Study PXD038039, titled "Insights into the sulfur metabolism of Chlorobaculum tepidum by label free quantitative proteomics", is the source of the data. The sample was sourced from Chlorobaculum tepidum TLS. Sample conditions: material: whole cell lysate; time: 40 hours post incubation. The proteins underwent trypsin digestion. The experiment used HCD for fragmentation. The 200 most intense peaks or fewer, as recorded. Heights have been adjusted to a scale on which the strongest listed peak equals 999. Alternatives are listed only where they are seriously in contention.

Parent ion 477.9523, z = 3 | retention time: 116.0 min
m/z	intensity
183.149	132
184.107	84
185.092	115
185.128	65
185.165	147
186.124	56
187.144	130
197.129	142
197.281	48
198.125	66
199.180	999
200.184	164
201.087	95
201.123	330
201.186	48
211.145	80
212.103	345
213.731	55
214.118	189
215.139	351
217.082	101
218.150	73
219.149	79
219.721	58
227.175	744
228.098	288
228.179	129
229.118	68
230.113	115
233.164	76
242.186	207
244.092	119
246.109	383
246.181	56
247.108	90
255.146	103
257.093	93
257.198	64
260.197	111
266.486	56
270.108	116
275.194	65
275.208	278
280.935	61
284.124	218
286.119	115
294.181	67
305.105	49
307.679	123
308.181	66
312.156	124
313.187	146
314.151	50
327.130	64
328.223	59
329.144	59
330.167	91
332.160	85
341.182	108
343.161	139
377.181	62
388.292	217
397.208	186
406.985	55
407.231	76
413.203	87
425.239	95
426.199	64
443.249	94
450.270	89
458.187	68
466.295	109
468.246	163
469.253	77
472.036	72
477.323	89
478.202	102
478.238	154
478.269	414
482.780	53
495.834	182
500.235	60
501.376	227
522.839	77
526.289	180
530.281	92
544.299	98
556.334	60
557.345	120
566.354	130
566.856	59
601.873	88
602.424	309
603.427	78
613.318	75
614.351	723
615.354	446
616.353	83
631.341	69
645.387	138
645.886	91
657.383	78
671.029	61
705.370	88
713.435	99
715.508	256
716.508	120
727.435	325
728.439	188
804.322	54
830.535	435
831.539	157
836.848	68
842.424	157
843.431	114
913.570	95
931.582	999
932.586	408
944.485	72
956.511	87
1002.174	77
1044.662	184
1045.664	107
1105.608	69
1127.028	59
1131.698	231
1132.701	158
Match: AASASLTDLTLLKK, near certain, 99%
Molecular formula: C63H114N16O21
Calculated mass: 1430.8344 Da
Mass error: +0.4 ppm
Cleavages seen: 11 of 13
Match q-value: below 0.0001
Organism: Chlorobaculum tepidum
Neutral mass: 1430.835 Da
Residues whose order the peaks leave open: none
Annotated peaks:
mz,ion
212.103,b3-H2O
228.098,int. SAS-H2O
230.113,b3
246.109,int. SAS
257.198,y2-H2O
275.208,y2
312.156,int. LTD-H2O
328.223,int. LTL
330.167,int. LTD
388.292,y3
443.249,int. LTDL
466.295,y8^2
501.376,y4
522.839,y9^2
557.345,y10-H2O^2
566.354,y10^2
566.856,y10^2 isotope
601.873,y11^2
602.424,y5
603.427,y5 isotope
645.387,y12^2
645.886,y12^2 isotope
715.508,y6
716.508,y6 isotope
830.535,y7
831.539,y7 isotope
913.570,y8-H2O
931.582,y8
932.586,y8 isotope
1044.662,y9
1045.664,y9 isotope
1131.698,y10
1132.701,y10 isotope